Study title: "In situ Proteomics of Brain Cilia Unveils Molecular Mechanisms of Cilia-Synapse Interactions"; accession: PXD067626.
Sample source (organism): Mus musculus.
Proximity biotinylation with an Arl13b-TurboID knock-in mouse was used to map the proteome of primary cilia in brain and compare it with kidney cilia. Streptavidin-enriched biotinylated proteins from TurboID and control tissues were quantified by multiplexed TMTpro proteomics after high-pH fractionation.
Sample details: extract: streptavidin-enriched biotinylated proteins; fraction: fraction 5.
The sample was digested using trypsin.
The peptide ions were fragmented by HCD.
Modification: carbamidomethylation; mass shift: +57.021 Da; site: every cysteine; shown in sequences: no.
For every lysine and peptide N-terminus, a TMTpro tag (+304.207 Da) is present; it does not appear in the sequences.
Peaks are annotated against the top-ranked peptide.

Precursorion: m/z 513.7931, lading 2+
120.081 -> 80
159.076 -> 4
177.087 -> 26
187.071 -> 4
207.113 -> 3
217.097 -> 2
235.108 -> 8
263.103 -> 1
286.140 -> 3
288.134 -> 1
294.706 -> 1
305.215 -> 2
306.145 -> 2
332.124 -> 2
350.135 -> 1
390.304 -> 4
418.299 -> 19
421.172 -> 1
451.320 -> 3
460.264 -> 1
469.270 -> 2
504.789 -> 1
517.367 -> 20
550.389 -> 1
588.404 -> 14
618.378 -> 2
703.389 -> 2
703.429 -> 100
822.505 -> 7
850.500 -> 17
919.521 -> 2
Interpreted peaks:
- 177.087: y2
- 418.299: b1
- 517.367: b2
- 588.404: b3
- 703.429: b4
- 850.500: b5
- 159.076: y2-H2O
- 306.145: y3-H2O
- 421.172: y4-H2O
- 919.521: b6-H2O
- 390.304: a1
- 822.505: a5
- 504.789: precursor-H2O(2+)
- 187.071: internal AD
- 207.113: internal FS-CO
- 217.097: internal FS-H2O
- 235.108: internal FS
- 263.103: internal DF
- 286.140: internal VAD
- 332.124: internal DFS-H2O
- 350.135: internal DFS
- 120.081: Imm-F
- 305.215: whole tag
Top candidate: IVADFSA
Confidence in the match: 98%
Lower-ranked matches: none in contention
PTMs: only the fixed ones | Molecular formula: C41[13C]7H76N8[15N]2O14 | Calculated mass: 1025.5718 Da | Precursor error: -0.2 ppm | Cleavages seen: 5 of 6 | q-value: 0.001 | Protein match: GMP synthase [glutamine-hydrolyzing] (Gmps, Q3THK7) | Specificity: one end was not made by the enzyme | Stretches of unproven order: S6-A7